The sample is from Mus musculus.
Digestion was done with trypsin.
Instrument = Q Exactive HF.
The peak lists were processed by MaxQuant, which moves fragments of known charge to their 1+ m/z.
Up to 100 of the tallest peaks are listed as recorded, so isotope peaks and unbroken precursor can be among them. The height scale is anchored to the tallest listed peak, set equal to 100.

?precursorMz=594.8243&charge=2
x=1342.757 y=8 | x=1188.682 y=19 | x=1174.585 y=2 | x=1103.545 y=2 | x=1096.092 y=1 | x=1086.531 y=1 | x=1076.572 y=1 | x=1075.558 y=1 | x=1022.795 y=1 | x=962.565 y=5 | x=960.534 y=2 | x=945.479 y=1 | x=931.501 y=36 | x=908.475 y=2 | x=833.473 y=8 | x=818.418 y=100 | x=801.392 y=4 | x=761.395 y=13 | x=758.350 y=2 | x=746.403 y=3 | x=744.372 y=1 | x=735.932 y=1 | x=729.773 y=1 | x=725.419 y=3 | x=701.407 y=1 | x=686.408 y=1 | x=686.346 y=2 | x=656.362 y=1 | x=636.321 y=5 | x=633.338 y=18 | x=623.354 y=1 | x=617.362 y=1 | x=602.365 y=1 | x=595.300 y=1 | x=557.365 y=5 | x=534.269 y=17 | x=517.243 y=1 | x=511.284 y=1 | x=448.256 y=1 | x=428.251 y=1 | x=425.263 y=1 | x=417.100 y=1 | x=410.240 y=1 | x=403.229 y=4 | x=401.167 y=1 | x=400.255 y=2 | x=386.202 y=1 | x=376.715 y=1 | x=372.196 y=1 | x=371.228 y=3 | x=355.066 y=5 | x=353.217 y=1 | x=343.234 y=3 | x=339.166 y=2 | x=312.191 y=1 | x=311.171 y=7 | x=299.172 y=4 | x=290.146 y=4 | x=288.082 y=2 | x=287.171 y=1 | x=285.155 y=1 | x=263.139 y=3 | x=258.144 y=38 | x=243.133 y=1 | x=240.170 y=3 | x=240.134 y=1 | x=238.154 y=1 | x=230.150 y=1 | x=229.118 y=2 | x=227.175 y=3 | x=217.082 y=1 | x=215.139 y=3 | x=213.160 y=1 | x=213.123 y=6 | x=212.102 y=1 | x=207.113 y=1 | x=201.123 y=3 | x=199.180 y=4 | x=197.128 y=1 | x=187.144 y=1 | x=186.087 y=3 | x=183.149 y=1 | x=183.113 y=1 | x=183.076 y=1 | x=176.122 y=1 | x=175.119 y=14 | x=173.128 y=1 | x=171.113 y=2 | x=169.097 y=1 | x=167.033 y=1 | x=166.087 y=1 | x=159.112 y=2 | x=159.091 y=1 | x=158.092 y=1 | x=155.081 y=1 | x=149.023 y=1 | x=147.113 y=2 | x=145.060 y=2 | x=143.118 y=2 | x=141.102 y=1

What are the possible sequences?
SGLLGQVMLDR
Confidence: 0.99
Other contenders: n/a

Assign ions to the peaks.
int GL-CO at 143.118, b2+ at 145.060, y1-NH3+ at 158.092, int GL at 171.113, y1+ at 175.119, y1+ isotope at 176.122, int GQ at 186.087, int LL-CO at 199.180, int LD-CO at 201.123, int LL at 227.175, int LD at 229.118, a3+ at 230.150, b3-H2O+ at 240.134, b3+ at 258.144, int GQV at 285.155, y2+ at 290.146, int LGQ at 299.172, a4+ at 343.234, b4-H2O+ at 353.217, b4+ at 371.228, y6-H2O++ at 372.196, y3-NH3+ at 386.202, a5+ at 400.255, y3+ at 403.229, b5-H2O+ at 410.240, b5+ at 428.251, y4-NH3+ at 517.243, y4+ at 534.269, y5+ at 633.338, y6-NH3+ at 744.372, y6+ at 761.395, y7-NH3+ at 801.392, y7+ at 818.418, y8+ at 931.501

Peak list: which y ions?
y1, y2, y3, y4, y5, y6, y7 and y8.